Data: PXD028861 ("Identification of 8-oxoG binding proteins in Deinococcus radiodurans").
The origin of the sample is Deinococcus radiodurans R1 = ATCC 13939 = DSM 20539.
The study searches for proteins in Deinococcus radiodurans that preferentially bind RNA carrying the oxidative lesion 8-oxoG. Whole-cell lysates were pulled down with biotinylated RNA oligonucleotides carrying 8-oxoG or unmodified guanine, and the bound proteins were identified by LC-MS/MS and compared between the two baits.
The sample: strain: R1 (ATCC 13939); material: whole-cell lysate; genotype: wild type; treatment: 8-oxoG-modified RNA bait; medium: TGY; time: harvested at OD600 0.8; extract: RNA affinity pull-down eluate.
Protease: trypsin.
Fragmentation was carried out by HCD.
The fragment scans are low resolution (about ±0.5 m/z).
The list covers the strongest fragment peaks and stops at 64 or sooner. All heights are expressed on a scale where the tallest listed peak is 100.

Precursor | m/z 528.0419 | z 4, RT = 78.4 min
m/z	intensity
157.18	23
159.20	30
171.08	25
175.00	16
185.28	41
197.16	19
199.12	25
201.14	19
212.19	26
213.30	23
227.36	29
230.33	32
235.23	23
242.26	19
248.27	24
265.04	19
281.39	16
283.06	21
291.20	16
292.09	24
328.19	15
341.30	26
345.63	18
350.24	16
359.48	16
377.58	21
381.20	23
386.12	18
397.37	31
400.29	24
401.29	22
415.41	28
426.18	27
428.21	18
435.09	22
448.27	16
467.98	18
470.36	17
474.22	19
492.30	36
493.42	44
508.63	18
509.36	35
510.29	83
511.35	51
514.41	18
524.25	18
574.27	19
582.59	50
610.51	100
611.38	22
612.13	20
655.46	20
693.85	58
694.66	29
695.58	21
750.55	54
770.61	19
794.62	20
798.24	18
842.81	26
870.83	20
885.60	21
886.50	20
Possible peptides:
#1 LRPGSVLGEGVHIGNFVETK 90%
PTMs: none
Monoisotopic mass: 2108.1378 Da
Error: +0.3 ppm
Matched intensity: 20%
Bonds covered: 4 of 19
Source protein: Bifunctional protein GlmU (glmU, Q9RW61)
Species: Deinococcus radiodurans
Precursor neutral mass: 2108.138 Da
Order not shown by the fragments: L1-V6, G8-I13, G14-E18, T19-K20
Assignments: [(610.51, "b6"), (693.85, "y13++"), (750.55, "y14++"), (493.42, "b5-H2O"), (248.27, "y2"), (611.38, "b6 iso1"), (794.62, "y7"), (242.26, "a2")]